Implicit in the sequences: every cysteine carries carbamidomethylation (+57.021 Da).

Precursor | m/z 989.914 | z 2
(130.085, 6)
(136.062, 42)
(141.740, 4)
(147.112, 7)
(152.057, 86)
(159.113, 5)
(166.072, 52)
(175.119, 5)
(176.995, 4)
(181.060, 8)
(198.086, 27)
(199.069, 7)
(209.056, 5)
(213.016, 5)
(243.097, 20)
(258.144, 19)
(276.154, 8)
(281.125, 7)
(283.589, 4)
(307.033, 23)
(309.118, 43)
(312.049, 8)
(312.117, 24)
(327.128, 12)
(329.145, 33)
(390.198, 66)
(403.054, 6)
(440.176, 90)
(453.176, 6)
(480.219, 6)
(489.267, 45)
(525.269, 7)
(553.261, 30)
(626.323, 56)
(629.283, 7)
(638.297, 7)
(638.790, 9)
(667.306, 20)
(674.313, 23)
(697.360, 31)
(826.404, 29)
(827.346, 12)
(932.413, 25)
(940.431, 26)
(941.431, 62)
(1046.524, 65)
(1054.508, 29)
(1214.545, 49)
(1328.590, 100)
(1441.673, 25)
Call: [Acetyl]-AES[Phospho]QLNCLDEAHVNEK - 0.99
PTMs: acetylation on the N-terminus and phosphorylation on S3 | Calculated mass: 1977.8139 Da | Explained intensity: 56% | Bond coverage: 13 of 15 | Measured neutral mass: 1977.813 Da | Residues whose order the peaks leave open: A1-E2, S3-Q4
Identified fragments: {"y1-17": 130.085, "y1": 147.112, "b2": 243.097, "y2-18": 258.144, "y2": 276.154, "b3-98": 312.117, "y3": 390.198, "b4-98": 440.176, "int. HVNE": 480.219, "y4": 489.267, "b5-98": 553.261, "y5": 626.323, "b6-98": 667.306, "y6": 697.360, "y7": 826.404, "y8": 941.431, "y9": 1054.508, "y10": 1214.545, "y11": 1328.590, "y12": 1441.673}

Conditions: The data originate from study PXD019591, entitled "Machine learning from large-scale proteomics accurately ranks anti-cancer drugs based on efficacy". The analysed material came from Homo sapiens. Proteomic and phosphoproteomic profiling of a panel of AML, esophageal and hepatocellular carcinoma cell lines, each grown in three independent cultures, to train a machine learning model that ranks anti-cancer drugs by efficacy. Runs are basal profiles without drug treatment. Recorded for this sample: material: cancer cell line. The peptides result from digestion with trypsin. Source instrument: Q Exactive Plus.